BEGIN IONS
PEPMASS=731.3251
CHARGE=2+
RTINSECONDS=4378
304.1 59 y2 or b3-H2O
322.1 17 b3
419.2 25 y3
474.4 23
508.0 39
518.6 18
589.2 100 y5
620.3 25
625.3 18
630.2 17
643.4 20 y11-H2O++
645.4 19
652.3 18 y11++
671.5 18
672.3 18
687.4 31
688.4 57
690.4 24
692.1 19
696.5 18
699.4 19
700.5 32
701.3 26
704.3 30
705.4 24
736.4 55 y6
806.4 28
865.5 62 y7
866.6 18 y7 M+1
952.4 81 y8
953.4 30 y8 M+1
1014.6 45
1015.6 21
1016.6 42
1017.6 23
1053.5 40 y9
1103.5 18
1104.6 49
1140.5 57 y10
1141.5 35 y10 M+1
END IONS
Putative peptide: TGYSTSEFGLDER
Estimated confidence: very high, 99%
Mods: none
Chemical formula: C62H92N16O25
Mass error: -4.3 ppm
Bond coverage: 8 of 12
Precursor neutral mass: 1460.636 Da
Stretches of unproven order: T1-G2, G9-L10, D11-R13

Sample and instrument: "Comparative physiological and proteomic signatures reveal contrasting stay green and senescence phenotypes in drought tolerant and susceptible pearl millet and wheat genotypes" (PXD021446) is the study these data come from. The study covers Triticum aestivum and [Pennisetum] glaucum subsp. monodii. Conditions of this sample: extract: total protein, SDS-PAGE pre-fractionated, in-gel tryptic digest. The peptides result from digestion with trypsin. Data were collected with CID fragmentation on LTQ Orbitrap Elite. Fragment m/z values are accurate only to about 0.5.